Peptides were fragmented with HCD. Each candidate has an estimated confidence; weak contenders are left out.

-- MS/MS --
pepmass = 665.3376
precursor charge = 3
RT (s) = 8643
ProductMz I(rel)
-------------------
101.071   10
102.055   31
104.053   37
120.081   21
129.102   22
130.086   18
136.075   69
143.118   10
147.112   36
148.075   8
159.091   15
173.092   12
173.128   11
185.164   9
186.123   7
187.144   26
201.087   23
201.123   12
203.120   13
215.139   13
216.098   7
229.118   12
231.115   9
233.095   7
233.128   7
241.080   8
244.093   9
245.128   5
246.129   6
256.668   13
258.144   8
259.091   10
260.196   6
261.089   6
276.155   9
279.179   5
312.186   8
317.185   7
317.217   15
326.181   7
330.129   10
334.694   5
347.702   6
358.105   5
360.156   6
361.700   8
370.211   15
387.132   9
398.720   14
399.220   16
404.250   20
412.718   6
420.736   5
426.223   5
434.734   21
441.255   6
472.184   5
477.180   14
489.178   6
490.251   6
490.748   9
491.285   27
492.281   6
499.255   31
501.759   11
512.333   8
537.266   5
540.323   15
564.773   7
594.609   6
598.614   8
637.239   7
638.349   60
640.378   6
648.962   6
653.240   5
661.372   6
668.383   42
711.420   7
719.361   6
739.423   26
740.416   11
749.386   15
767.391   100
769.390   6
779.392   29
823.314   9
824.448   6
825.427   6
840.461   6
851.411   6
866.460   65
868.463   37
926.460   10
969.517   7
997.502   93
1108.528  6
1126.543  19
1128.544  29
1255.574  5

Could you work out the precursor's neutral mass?
Take the m/z, subtract 1.00728, multiply what remains by 3, and you get 1992.991 Da.

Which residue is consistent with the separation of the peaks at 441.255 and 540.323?
A gap of 99.068 fits valine (V), residue mass 99.068.

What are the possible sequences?
GLRNVQAEEMVEFSSGLK
Confidence: 99%

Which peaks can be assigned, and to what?
y7: 767.39
b9: 997.50
y8: 866.46
y6: 638.35
b6: 668.38
b8: 868.46
imm. M: 104.05
y1: 147.11
b9²⁺: 499.26
imm. E: 102.06
b10: 1128.54
y5: 491.29
b7: 739.42
internal AE: 201.09
y1-H2O: 129.10
b8²⁺: 434.73
imm. F: 120.08
y4: 404.25
y10: 1126.54
y1-NH3: 130.09
b5: 540.32
b7²⁺: 370.21
y3: 317.22
y7-H2O: 749.39
internal MV-CO: 203.12
internal VE-CO: 201.12
internal VE: 229.12
internal AE-CO: 173.09
internal AEE: 330.13
a2: 143.12
imm. Q: 101.07
internal EE: 259.09
internal MV: 231.12
internal SGL: 258.14
b7-NH3²⁺: 361.70
internal EE-H2O: 241.08
a7: 711.42
b6-NH3²⁺: 326.18
internal EM-CO: 233.10
b10²⁺: 564.77
y10-H2O: 1108.53
internal EM: 261.09
b4: 441.26
y2: 260.20
a8: 840.46
internal EMV: 360.16
b9-H2O²⁺: 490.25
b8-NH3²⁺: 426.22
b6²⁺: 334.69
y11: 1255.57